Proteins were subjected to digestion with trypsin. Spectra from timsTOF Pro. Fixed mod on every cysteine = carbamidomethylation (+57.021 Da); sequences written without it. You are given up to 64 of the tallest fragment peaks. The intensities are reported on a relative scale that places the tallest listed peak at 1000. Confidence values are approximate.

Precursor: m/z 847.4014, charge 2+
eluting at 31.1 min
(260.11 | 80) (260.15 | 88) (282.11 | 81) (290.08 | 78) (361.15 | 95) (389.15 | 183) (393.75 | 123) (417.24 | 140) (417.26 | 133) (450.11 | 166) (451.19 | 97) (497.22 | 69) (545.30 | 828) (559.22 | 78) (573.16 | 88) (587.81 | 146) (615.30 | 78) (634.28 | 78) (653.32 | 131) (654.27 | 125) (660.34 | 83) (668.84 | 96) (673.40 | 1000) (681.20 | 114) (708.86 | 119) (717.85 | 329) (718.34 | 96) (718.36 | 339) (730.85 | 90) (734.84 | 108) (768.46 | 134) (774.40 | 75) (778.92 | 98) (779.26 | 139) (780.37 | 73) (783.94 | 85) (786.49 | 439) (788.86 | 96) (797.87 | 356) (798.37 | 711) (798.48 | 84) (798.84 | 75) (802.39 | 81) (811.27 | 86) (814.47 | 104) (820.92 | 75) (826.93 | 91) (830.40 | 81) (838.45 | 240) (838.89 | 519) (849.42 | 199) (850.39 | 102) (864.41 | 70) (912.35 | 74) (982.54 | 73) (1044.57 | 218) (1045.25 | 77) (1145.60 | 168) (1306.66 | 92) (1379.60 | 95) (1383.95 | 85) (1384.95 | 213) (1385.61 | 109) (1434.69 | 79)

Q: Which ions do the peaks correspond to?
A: 417.24 = y3 | 545.30 = y4 | 673.40 = y5 | 786.49 = y6 | 393.75 = y6^2+ | 1044.57 = y8 | 1145.60 = y9 | 653.32 = y10^2+ | 1434.69 = y11 | 717.85 = y11^2+ | 797.87 = y12^2+ | 260.11 = b2 | 389.15 = b3 | 779.26 = b6 | 768.46 = y6-H2O | 708.86 = y11-H2O^2+ | 788.86 = y12-H2O^2+ | 361.15 = a3 | 838.89 = precursor-NH3^2+ | 290.08 = CE internal | 450.11 = CEC internal | 718.36 = y11^2+ iso1

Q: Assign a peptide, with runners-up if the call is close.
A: VCECTEELKQELR
Confidence: 0.99

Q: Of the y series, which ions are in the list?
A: y3, y4, y5, y6, y8, y9, y10, y11 and y12.

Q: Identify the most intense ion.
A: At m/z 673.40 the ion is y5, which denotes the last 5 residues (KQELR), charge 1+.

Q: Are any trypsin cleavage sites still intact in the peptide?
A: After K9; 1 in total.